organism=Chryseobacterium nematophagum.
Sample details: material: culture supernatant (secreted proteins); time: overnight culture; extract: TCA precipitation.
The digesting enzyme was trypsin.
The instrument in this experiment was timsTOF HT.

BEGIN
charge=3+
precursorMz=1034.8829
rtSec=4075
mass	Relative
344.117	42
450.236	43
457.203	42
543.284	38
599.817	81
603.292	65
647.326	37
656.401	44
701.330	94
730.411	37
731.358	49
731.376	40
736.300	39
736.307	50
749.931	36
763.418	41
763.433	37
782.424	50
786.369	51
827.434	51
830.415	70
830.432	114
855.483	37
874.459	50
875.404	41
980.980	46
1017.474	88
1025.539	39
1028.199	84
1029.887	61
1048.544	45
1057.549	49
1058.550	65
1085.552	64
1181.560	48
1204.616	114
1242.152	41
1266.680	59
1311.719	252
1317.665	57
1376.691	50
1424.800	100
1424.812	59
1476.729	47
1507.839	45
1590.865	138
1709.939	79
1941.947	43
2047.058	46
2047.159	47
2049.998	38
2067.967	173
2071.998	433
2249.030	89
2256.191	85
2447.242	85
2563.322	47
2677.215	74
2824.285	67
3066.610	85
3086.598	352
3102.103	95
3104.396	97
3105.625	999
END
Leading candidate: KLDSVIENADIIITTTGNFNIVQGSHFR - 90%
Share of listed intensity explained: 26%
Source protein: Adenosylhomocysteinase (ahcY, A0A3M7TG64)
Location: 266-293
Species: Chryseobacterium nematophagum
Neutral mass: 3101.627 Da
Stretches of unproven order: K1-I6, E7-D10, T16-N18, N20-I21, G24-R28
Matched peaks:
543.284	b10++
599.817	b11++
603.292	y5+
656.401	b6+
731.358	y6+
763.433	b14++
830.432	y7+
855.483	b16-H2O++
1057.549	y9+
1058.550	y19-NH3++
1085.552	b10+
1204.616	y10+
1242.152	b23-NH3++
1311.719	b12+
1424.800	b13+
1476.729	y13+
1507.839	b14-H2O+
1709.939	b16-H2O+
2256.191	b21-NH3+
2447.242	y22+